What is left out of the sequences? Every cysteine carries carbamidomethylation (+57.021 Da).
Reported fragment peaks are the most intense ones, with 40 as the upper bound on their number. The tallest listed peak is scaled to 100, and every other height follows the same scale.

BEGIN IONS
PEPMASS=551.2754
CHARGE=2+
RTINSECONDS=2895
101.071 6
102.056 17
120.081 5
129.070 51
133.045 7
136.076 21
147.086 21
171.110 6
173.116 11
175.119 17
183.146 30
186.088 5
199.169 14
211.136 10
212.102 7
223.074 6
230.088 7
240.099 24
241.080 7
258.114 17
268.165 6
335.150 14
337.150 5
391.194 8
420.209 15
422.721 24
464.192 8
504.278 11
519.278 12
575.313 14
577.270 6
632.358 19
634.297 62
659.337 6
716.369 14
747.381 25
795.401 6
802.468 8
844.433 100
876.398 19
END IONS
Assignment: EQPLGLECR
Estimated probability: 0.90
Elemental formula: C45H76N14O16S
Precursor error: +7.1 ppm
Backbone bonds with an ion: 6 of 8
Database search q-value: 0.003
Taxon: Homo sapiens
Termini: one end was not made by the enzyme
Interpreted peaks:
101.07 → Q immonium
102.06 → a1
133.05 → C(cam) immonium
175.12 → y1
240.10 → b2-18
241.08 → b2-17
268.17 → internal PLG
335.15 → y2
337.15 → b3-18
422.72 → y7^2+
464.19 → y3
634.30 → y5
747.38 → y6
844.43 → y7

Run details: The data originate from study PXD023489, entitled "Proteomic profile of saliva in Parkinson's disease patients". Sample source (organism): Homo sapiens. Protein cleavage by trypsin. The instrument used was Q Exactive.